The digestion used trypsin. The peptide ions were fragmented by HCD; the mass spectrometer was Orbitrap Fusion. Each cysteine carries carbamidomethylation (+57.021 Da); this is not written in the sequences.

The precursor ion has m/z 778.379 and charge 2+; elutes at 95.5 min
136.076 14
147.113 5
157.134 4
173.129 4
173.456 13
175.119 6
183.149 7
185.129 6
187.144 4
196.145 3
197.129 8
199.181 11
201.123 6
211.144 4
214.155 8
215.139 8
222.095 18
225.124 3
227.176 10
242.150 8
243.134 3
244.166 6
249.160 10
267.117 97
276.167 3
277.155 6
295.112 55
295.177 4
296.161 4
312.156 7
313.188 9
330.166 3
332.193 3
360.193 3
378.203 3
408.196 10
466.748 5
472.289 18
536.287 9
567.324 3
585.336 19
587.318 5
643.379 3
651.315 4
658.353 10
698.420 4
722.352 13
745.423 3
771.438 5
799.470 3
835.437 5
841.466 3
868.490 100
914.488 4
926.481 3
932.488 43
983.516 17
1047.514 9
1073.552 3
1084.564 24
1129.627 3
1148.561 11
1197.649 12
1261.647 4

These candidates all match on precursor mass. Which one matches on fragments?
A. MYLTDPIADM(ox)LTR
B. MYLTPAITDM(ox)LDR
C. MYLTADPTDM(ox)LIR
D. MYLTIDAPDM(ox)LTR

A
b and y ions matched to peaks: 13 for A, 6 for B, 6 for C and 9 for D.

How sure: 99%
Labelled peaks:
| m/z | ion |
|---|---|
| 868.490 | y8-CH4SO |
| 267.117 | a2 |
| 295.112 | b2 |
| 932.488 | y8 |
| 1084.564 | y10-CH4SO |
| 472.289 | y4-CH4SO |
| 983.516 | y9-CH4SO |
| 136.076 | immonium Y |
| 722.352 | y6 |
| 1197.649 | y11-CH4SO |
| 1148.561 | y10 |
| 249.160 | internal-YL-CO |
| 408.196 | b3 |
| 658.353 | y6-CH4SO |
| 536.287 | y4 |
| 1047.514 | y9 |
| 215.139 | internal-LT |
| 197.129 | internal-LT-H2O |
| 183.149 | internal-PI-CO |
| 312.156 | internal-LTD-H2O |
| 175.119 | y1 |
| 277.155 | internal-YL |
| 185.129 | internal-IA |
| 466.748 | y8(2+) |
| 771.438 | y7-CH4SO |
| 587.318 | y5-CH4SO |
| 835.437 | y7 |
| 1261.647 | y11 |
| 651.315 | y5 |
| 157.134 | internal-IA-CO |
| 187.144 | internal-LT-CO |
| 211.144 | internal-PI |
| 276.167 | y2 |
| 330.166 | internal-LTD |
| 360.193 | internal-YLT-H2O |
| 378.203 | internal-YLT |